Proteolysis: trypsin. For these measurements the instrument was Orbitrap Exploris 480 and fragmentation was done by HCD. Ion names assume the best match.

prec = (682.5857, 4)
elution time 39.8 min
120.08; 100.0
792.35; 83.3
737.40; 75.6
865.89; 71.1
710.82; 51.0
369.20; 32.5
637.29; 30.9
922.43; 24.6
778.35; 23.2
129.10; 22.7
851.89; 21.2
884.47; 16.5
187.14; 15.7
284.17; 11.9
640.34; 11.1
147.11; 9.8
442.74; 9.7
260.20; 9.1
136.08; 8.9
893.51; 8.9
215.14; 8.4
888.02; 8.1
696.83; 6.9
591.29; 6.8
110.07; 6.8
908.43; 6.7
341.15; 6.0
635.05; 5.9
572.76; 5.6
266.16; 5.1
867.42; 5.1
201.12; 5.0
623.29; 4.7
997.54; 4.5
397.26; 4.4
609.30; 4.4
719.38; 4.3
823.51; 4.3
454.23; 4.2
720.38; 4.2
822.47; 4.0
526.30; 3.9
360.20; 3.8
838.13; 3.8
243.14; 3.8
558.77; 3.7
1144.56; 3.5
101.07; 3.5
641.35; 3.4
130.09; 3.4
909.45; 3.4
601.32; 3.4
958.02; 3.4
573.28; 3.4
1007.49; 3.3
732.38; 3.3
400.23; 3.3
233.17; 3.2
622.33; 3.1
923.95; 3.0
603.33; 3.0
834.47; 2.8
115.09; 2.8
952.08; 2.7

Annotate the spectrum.
| m/z | ion |
|---|---|
| 147.11 | y1 |
| 284.17 | y2 |
| 397.26 | y3 |
| 526.30 | y4 |
| 640.34 | y5 |
| 737.40 | y6 |
| 369.20 | y6++ |
| 884.47 | y7 |
| 442.74 | y7++ |
| 997.54 | y8 |
| 603.33 | b5 |
| 732.38 | b6 |
| 572.76 | b10++ |
| 637.29 | b11++ |
| 710.82 | b12++ |
| 792.35 | b13++ |
| 865.89 | b14++ |
| 922.43 | b15++ |
| 129.10 | y1-H2O |
| 130.09 | y1-NH3 |
| 266.16 | y2-H2O |
| 622.33 | y5-H2O |
| 719.38 | y6-H2O |
| 360.20 | y6-H2O++ |
| 215.14 | int(EI-CO) |
| 243.14 | int(EI) |
| 341.15 | int(PNE) |
| 454.23 | int(PNEI) |
| 591.29 | int(PNEIH) |
| 110.07 | H immonium |
| 120.08 | F immonium |
| 136.08 | Y immonium |

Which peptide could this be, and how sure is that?
FRDIAESMGHEFYFLFPNEIHK
ID confidence: almost certain

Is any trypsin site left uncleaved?
Yes, 1: after R2.